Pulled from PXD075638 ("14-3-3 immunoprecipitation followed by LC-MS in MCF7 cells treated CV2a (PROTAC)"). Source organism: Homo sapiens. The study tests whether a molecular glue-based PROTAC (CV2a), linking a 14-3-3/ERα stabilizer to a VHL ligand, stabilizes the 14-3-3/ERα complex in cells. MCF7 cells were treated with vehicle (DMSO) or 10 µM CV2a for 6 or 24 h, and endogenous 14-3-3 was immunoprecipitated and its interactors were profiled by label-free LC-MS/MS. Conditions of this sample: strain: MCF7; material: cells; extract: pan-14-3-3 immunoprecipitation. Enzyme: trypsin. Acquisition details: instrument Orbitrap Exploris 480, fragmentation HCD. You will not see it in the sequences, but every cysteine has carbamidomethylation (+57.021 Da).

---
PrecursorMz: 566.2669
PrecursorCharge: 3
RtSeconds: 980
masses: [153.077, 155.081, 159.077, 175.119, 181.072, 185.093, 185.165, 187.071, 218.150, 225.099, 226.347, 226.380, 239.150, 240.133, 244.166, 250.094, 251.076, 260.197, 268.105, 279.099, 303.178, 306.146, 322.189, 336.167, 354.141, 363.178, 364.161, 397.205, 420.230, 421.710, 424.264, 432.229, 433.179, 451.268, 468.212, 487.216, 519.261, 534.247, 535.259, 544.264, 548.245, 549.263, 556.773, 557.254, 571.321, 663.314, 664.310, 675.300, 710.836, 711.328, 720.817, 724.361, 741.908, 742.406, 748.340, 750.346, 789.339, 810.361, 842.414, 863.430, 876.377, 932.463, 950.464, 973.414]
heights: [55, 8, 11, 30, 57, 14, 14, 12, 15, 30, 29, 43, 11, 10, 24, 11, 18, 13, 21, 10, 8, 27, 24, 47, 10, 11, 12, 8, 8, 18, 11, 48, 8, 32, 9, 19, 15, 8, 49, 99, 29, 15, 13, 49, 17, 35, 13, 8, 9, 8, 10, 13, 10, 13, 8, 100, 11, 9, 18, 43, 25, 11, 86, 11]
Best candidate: KQPPSEGPSNYDSYK [strong, 90%]
Modified residues: none
Molecular formula: C74H109N19O27
Theoretical neutral mass: 1695.7740 Da
Bond coverage: 7 of 14
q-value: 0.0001
Protein match: Partitioning defective 3 homolog (PARD3, Q8TEW0)
Location: 1300-1314
Species: Homo sapiens
Neutral mass: 1695.779 Da
Explained peaks: 451.268 is b4, 876.377 is y7, 487.216 is y8^2+, 724.361 is b7, 239.150 is b2-H2O, 789.339 is y6, 973.414 is y8, 240.133 is b2-NH3, 720.817 is y13^2+, 397.205 is y3, 675.300 is y5